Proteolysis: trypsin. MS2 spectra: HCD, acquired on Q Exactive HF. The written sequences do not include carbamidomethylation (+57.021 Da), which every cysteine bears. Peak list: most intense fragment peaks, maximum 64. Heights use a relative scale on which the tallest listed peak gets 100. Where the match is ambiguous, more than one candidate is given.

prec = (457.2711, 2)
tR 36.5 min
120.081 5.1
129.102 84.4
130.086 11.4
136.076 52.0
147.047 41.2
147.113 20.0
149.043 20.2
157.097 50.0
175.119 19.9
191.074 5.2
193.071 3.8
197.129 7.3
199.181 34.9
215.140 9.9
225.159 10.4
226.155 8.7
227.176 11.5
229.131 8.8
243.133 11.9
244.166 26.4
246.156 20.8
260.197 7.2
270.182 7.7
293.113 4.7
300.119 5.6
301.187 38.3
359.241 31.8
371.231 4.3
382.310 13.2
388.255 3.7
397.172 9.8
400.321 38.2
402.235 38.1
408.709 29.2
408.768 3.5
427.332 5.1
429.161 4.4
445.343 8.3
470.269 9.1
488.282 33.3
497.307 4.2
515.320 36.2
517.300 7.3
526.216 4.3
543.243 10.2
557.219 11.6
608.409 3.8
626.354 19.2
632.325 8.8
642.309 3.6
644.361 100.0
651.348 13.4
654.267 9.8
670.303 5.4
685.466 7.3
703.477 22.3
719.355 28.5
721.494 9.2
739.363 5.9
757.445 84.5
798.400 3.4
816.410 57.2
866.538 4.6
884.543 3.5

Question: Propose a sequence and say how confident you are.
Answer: (+43.01)-LLELTGPK
Estimated confidence: strong

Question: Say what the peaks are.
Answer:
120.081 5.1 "?"
129.102 84.4 "a1"
130.086 11.4 "y1-NH3"
136.076 52.0 "?"
147.047 41.2 "?"
147.113 20.0 "y1"
149.043 20.2 "?"
157.097 50.0 "b1"
175.119 19.9 "?"
191.074 5.2 "?"
193.071 3.8 "?"
197.129 7.3 "int LT-H2O"
199.181 34.9 "?"
215.140 9.9 "int LT"
225.159 10.4 "?"
226.155 8.7 "y2-H2O"
227.176 11.5 "?"
229.131 8.8 "?"
243.133 11.9 "int LE"
244.166 26.4 "y2"
246.156 20.8 "?"
260.197 7.2 "?"
270.182 7.7 "b2"
293.113 4.7 "?"
300.119 5.6 "?"
301.187 38.3 "y3"
359.241 31.8 "?"
371.231 4.3 "a3"
382.310 13.2 "?"
388.255 3.7 "?"
397.172 9.8 "?"
400.321 38.2 "?"
402.235 38.1 "y4"
408.709 29.2 "?"
408.768 3.5 "?"
427.332 5.1 "?"
429.161 4.4 "?"
445.343 8.3 "?"
470.269 9.1 "?"
488.282 33.3 "?"
497.307 4.2 "y5-H2O"
515.320 36.2 "y5"
517.300 7.3 "?"
526.216 4.3 "?"
543.243 10.2 "?"
557.219 11.6 "?"
608.409 3.8 "?"
626.354 19.2 "y6-H2O"
632.325 8.8 "?"
642.309 3.6 "?"
644.361 100.0 "y6"
651.348 13.4 "?"
654.267 9.8 "?"
670.303 5.4 "?"
685.466 7.3 "?"
703.477 22.3 "?"
719.355 28.5 "?"
721.494 9.2 "?"
739.363 5.9 "?"
757.445 84.5 "y7"
798.400 3.4 "?"
816.410 57.2 "?"
866.538 4.6 "?"
884.543 3.5 "?"

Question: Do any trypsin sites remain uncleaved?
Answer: No missed sites.

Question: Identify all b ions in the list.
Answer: b1 and b2.

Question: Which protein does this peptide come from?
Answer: Alpha-1B-glycoprotein (A1BG, P04217), residues 107 to 114.

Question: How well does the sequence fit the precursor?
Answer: The expected m/z is 457.2713, making the error -0.4 ppm.